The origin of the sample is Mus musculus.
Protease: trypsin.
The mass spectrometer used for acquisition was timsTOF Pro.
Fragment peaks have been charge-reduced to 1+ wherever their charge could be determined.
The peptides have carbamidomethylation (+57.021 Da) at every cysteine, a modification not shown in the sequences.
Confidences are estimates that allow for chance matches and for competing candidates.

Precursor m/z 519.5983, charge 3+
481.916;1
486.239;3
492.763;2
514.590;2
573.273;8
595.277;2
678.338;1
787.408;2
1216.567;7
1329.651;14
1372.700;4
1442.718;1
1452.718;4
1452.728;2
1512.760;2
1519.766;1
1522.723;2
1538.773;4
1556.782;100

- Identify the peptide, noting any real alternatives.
  NLLHEYK[hydroxyisobutyryl]SSSHR
Certainty: fairly confident

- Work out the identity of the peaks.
  486.239 is y4 | 573.273 is y5 +S | 787.408 is y6 +K[hydroxyisobutyryl] | 1216.567 is y9 +HEY | 1329.651 is y10 +L | 1442.718 is y11 +L | 492.763 is b7^2 | 1556.782 is prec

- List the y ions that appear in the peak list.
  y4, y5, y6, y9, y10 and y11.

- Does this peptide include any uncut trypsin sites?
  No.